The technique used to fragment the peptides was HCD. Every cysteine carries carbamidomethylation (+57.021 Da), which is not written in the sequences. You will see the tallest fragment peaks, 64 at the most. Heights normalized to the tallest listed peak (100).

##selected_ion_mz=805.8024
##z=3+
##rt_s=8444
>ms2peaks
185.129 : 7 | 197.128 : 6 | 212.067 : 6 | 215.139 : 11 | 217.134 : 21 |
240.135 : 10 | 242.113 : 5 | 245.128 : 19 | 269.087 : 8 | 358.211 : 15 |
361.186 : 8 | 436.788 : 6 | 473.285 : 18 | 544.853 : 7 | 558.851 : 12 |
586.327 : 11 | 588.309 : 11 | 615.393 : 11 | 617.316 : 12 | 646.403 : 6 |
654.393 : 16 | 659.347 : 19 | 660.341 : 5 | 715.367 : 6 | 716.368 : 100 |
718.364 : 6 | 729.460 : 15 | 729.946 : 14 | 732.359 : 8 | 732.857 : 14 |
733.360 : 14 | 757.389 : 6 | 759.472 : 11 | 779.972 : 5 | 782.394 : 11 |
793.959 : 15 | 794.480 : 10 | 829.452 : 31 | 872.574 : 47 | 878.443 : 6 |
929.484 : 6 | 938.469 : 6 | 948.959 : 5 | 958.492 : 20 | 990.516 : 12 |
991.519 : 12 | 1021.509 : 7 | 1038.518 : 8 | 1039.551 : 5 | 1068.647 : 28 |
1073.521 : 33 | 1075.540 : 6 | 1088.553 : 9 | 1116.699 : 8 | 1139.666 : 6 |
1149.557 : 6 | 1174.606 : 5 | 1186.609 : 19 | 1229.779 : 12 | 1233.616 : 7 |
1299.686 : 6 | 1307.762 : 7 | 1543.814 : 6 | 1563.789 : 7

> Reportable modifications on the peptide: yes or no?
The answer is no.

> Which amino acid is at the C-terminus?
The residue is arginine (R).

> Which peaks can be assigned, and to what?
185.129 is b2, 217.134 is int. PF-CO, 245.128 is int. PF, 358.211 is int. IPF, 436.788 is b8^2+, 473.285 is y4, 558.851 is b10^2+, 586.327 is int. PFILD, 588.309 is y5, 615.393 is b11^2+, 646.403 is b6, 659.347 is y6, 715.367 is y13-NH3^2+, 716.368 is y7, 829.452 is y8, 872.574 is b8, 958.492 is y9, 1073.521 is y10, 1116.699 is b10, 1186.609 is y11, 1229.779 is b11, 1299.686 is y12, 1543.814 is y14

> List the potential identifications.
{"LAVKPHIIPFILDEIGADVQAR": "almost certain"}

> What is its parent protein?
Pyrroline-5-carboxylate reductase 2 (PYCR2, Q96C36), residues 68 to 89.

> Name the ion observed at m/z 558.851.
m/z: 558.851 | Ion: b10^2+ | Description: the first 10 residues (LAVKPHIIPF), charge 2+

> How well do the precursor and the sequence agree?
m/z (calc) = 805.7968; error = +7.0 ppm.

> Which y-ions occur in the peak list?
y4, y5, y6, y7, y8, y9, y10, y11, y12 and y14.